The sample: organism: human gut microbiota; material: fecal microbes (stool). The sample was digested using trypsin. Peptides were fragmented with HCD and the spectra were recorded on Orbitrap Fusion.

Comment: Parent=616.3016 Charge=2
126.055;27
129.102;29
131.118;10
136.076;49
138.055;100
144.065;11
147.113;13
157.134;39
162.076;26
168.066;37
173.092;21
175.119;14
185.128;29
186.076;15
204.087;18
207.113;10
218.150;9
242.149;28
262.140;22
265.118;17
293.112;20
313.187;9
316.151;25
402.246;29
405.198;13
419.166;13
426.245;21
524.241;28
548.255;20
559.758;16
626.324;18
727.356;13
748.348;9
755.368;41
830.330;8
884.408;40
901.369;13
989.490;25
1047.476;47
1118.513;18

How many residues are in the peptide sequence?
Residue count: 11.

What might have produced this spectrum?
{"IAYEEAEHAAK": 0.99}

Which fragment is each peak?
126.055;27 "unassigned"
129.102;29 "y1-H2O"
131.118;10 "unassigned"
136.076;49 "immonium Y"
138.055;100 "unassigned"
144.065;11 "unassigned"
147.113;13 "y1"
157.134;39 "a2"
162.076;26 "unassigned"
168.066;37 "unassigned"
173.092;21 "unassigned"
175.119;14 "unassigned"
185.128;29 "b2"
186.076;15 "unassigned"
204.087;18 "unassigned"
207.113;10 "unassigned"
218.150;9 "y2"
242.149;28 "unassigned"
262.140;22 "unassigned"
265.118;17 "unassigned"
293.112;20 "unassigned"
313.187;9 "unassigned"
316.151;25 "unassigned"
402.246;29 "unassigned"
405.198;13 "unassigned"
419.166;13 "unassigned"
426.245;21 "y4"
524.241;28 "y9(2+)"
548.255;20 "unassigned"
559.758;16 "y10(2+)"
626.324;18 "y6"
727.356;13 "unassigned"
748.348;9 "unassigned"
755.368;41 "y7"
830.330;8 "unassigned"
884.408;40 "y8"
901.369;13 "unassigned"
989.490;25 "unassigned"
1047.476;47 "y9"
1118.513;18 "y10"

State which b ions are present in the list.
b2.

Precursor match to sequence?
m/z calculated: 616.3013. Resulting error: +0.5 ppm.

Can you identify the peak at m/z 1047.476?
The peak at m/z 1047.476 is y9: the last 9 residues (YEEAEHAAK), charge 1+.